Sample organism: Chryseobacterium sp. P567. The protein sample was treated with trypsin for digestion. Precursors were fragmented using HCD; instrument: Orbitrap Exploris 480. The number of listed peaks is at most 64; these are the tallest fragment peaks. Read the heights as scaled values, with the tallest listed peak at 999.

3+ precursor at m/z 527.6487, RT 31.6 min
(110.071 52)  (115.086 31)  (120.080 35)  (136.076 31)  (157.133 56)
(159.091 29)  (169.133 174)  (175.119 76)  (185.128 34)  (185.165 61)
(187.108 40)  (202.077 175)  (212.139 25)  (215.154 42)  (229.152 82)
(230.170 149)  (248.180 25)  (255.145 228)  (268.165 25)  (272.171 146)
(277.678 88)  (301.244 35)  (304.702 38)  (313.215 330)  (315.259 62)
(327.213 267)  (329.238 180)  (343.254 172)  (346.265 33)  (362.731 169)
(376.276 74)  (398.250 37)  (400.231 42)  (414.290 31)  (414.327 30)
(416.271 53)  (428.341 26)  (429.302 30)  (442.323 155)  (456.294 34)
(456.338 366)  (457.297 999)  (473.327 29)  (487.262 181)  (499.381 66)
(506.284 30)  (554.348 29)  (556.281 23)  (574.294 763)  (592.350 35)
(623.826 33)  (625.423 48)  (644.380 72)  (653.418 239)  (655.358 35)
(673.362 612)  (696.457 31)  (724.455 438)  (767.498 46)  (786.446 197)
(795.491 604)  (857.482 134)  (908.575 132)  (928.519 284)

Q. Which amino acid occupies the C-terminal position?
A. R (arginine).

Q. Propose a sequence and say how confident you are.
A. {"[TMT6plex]-VQPVAALVSSQPR": "99%"}

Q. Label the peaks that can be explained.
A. y(1) = 175.119, y(2) = 272.171, y(3) = 400.231, y(4) = 487.262, y(5) = 574.294, y(6) = 673.362, y(7) = 786.446, y(8) = 857.482, y(9) = 928.519, b(1) = 329.238, b(2) = 457.297, b(3) = 554.348, b(4) = 653.418, b(5) = 724.455, b(6) = 795.491, b(7) = 908.575, y(2)-17 = 255.145, y(5)-18 = 556.281, y(6)-18 = 655.358, a(1) = 301.244, a(2) = 429.302, a(4) = 625.423, a(5) = 696.457, a(6) = 767.498, int. AL-28 = 157.133, int. AL = 185.128, int. VS = 187.108, int. PVA = 268.165, cleaved tag = 230.170